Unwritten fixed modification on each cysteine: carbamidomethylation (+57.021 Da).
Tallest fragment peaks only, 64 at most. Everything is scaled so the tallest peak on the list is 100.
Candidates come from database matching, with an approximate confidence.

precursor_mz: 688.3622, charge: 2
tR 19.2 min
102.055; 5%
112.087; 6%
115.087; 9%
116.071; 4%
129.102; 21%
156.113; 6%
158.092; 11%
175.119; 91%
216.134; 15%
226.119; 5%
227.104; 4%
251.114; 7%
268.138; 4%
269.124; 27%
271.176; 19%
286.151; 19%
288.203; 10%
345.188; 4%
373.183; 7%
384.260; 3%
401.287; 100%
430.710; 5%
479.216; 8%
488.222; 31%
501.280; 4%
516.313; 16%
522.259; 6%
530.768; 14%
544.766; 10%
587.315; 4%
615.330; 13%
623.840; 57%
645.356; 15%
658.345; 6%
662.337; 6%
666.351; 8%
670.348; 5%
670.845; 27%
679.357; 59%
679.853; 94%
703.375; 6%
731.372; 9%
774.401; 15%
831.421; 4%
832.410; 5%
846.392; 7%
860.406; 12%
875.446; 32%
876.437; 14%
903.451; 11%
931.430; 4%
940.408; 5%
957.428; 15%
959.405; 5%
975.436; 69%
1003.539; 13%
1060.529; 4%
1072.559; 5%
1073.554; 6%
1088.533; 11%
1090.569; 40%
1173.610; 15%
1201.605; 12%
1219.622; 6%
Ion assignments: y1 = 175.119 | y2 = 288.203 | y3 = 401.287 | y4 = 516.313 | y5 = 645.356 | y6 = 774.401 | y7 = 875.446 | y8 = 1003.539 | y9 = 1090.569 | y10++ = 623.840 | b2 = 286.151 | b3 = 373.183 | b4 = 501.280 | b6 = 731.372 | b7 = 860.406 | b7++ = 430.710 | b8 = 975.436 | b8++ = 488.222 | b9 = 1088.533 | b9++ = 544.766 | b10 = 1201.605 | y1-NH3 = 158.092 | y2-NH3 = 271.176 | y3-NH3 = 384.260 | y9-H2O = 1072.559 | y9-NH3 = 1073.554 | y10-NH3++ = 615.330 | b2-H2O = 268.138 | b2-NH3 = 269.124 | b8-H2O = 957.428 | b8-H2O++ = 479.216 | a1 = 102.055 | a3 = 345.188 | a6 = 703.375 | a7 = 832.410 | a9 = 1060.529 | a10 = 1173.610 | p-H2O++ = 679.357 | p-NH3++ = 679.853 | internal-SK = 216.134 | imm R-NH3 = 112.087
Possible peptides:
1. ERSKTEEDILR (prob. 0.99)
Mods: none | Molecular formula: C56H98N18O22 | Calculated monoisotopic mass: 1374.7103 Da | Matched intensity: 83% | Cleavages seen: 10 of 10 | Order not fixed by the main ion series: none

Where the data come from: Fragmentation mode: HCD. Material: synthetic peptides.